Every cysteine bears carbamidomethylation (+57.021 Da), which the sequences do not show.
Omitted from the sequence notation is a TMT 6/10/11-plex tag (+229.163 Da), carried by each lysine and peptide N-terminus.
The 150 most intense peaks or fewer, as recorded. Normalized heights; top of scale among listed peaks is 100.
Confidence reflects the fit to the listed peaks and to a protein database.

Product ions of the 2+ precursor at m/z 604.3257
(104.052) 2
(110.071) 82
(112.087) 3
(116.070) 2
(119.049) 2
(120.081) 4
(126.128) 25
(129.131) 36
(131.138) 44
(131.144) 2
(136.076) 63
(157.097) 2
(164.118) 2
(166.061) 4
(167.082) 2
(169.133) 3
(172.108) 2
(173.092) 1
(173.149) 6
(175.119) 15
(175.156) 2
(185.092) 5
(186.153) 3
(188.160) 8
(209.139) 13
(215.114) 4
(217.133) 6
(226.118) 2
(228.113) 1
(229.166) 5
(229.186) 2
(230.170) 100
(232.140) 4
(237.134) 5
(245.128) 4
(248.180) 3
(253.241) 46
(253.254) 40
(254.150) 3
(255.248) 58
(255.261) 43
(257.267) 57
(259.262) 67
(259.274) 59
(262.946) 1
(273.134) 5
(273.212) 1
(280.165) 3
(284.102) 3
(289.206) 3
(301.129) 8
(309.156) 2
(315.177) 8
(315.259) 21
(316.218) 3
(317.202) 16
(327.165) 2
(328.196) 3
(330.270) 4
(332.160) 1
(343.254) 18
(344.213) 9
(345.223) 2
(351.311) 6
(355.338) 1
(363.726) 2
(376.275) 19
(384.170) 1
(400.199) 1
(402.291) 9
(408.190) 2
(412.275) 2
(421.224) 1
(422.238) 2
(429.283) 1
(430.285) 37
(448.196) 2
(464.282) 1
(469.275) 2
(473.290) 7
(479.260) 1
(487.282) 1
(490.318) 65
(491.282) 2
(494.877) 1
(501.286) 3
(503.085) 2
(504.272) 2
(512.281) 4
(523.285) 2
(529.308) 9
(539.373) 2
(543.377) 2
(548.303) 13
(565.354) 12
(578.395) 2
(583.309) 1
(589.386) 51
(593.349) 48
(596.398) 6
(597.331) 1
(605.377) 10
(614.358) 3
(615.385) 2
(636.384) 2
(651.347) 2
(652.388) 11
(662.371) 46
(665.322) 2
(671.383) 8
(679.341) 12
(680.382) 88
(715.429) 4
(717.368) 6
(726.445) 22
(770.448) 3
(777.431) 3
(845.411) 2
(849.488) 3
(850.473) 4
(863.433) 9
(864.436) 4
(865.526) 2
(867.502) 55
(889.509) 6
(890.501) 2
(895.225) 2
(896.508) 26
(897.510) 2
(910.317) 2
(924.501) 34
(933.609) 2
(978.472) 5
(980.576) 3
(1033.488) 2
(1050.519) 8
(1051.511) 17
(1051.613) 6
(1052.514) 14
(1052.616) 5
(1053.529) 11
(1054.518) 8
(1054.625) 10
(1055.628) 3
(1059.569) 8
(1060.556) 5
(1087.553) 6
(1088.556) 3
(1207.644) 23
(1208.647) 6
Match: NFGMPSIGR
Confidence: high
Mods: only the fixed ones; Calculated mass: 1206.6382 Da; Precursor mass error: -1.1 ppm; Matched intensity: 19%; Bonds covered: 7 of 8
Ions assigned: 104.052 is imm M | 112.087 is imm R-NH3 | 120.081 is imm F | 126.128 is tag reporter | 129.131 is tag reporter | 131.138 is tag reporter | 131.144 is tag reporter | 175.119 is y1 | 215.114 is y2-NH3 | 230.170 is whole tag | 232.140 is y2 | 316.218 is a1 | 328.196 is y3-NH3 | 344.213 is b1 | 345.223 is y3 | 491.282 is b2 | 512.281 is y5-NH3 | 529.308 is y5 | 548.303 is b3 | 651.347 is a4 | 679.341 is b4 | 717.368 is y7 | 845.411 is b6-H2O | 863.433 is b6 | 864.436 is b6 iso1 | 1207.644 is parent | 1208.647 is parent iso1
Further peaks fit a co-eluting peptide: SLYSPFYHVNK (3+, m/z 605.01): 376.275 is y1 | 430.285 is b2 | 490.318 is y2 | 589.386 is y3 | 593.349 is b3 | 680.382 is b4 | 726.445 is y4 | 777.431 is b5 | 889.509 is y5 | 924.501 is b6

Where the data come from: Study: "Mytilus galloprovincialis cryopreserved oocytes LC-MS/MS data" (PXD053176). Organism of origin: Mytilus galloprovincialis. Sample details: material: oocytes; multiplexed conditions: seawater control, DMSO 1.5 M, ethylene glycol 1.5 M, each cryoprotectant with flash freezing or monitored slow freezing; fraction: 7. The proteins were cleaved with trypsin. The instrument in this experiment was LTQ Orbitrap Elite.